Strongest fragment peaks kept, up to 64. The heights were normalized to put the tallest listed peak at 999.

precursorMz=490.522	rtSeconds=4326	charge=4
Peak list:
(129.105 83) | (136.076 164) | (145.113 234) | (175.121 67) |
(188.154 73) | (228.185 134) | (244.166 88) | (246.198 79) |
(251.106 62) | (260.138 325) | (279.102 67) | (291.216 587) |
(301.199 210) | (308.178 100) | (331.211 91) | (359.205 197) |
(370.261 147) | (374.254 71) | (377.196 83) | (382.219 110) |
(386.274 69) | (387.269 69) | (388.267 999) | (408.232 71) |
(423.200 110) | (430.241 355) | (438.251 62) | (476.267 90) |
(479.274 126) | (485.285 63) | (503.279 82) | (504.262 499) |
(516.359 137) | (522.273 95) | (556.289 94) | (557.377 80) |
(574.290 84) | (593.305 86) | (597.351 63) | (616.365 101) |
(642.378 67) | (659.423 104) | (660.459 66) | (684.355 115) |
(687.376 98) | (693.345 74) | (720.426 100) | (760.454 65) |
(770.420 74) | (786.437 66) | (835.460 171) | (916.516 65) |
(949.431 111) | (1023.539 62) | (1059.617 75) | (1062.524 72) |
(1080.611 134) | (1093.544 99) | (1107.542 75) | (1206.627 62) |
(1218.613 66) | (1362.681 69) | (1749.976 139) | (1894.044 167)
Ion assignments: 136.076 [Imm-Y], 260.138 [b1], 291.216 [y1], 331.211 [a2], 359.205 [b2], 374.254 [y2-CH4SO], 430.241 [b3], 438.251 [y2], 593.305 [b4]
Putative peptide: (+144.10)-DVAYLEGK(+144.10)DLEM(+15.99)K(+144.10), probable
Mods: an iTRAQ 4-plex tag on the N-terminus, an iTRAQ 4-plex tag on K8, oxidation on M12 and an iTRAQ 4-plex tag on K13; Calculated mass: 1958.0396 Da; Intensity explained: 23%; Cleavages seen: 6 of 12; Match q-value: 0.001

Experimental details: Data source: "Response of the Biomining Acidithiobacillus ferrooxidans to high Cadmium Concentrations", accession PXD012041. The sample under study is from Acidithiobacillus ferrooxidans ATCC 53993. Sample details: strain: ATCC 53993; material: cells; itraq mix: control (114), adapted to 100 mM CdSO4 (115), 60 min shock in 75 mM CdSO4 (116). The proteins were cleaved with trypsin. The instrument used was TripleTOF 5600.